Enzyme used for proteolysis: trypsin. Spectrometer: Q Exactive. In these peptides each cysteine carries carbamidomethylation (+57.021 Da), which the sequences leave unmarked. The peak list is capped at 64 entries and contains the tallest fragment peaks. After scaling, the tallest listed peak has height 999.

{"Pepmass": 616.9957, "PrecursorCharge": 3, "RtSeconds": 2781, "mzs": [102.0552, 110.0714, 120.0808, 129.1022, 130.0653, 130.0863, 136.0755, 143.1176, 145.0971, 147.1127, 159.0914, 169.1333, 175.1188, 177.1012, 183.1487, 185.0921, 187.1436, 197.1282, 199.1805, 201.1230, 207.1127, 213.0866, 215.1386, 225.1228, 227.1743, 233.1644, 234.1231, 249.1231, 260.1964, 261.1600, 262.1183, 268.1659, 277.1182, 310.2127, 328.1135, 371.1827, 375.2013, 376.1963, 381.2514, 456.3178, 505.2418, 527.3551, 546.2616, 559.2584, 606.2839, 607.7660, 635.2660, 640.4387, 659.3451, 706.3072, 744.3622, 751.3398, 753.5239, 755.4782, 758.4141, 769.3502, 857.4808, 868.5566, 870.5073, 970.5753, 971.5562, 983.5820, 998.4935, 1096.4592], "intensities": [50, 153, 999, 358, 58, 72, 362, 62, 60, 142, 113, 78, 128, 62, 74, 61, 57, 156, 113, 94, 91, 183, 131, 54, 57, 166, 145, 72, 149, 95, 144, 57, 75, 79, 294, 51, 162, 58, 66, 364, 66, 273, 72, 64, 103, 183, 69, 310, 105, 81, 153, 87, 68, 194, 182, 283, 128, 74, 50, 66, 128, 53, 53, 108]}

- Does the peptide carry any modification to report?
  No modifications to list.

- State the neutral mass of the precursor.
  Neutral mass = 3 × (m/z − 1.00728) = 1847.965 Da.

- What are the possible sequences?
  1) GGFKDTYPDDLLAPVLK [99%]

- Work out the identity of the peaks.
  immonium F	120.0808
y1-H2O	129.1022
y1-NH3	130.0863
immonium Y	136.0755
y1	147.1127
internal-PV-CO	169.1333
internal-PD-CO	185.0921
internal-PV	197.1282
internal-LL-CO	199.1805
internal-PD	213.0866
internal-LL	227.1743
a3	234.1231
y2	260.1964
b3	262.1183
internal-APV	268.1659
internal-PVL	310.2127
internal-PDD	328.1135
internal-LAPV	381.2514
y4	456.3178
b5	505.2418
y5	527.3551
b6	606.2839
y6	640.4387
b7-H2O	751.3398
y7	753.5239
b7	769.3502
y8	868.5566
y9	983.5820
b10	1096.4592

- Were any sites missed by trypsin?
  1, C-terminal to K4.

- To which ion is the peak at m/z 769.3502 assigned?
  At m/z 769.3502 the ion is b7, which denotes the first 7 residues (GGFKDTY), charge 1+.

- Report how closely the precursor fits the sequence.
  Calculation gives m/z 616.9962, hence an error of -0.9 ppm.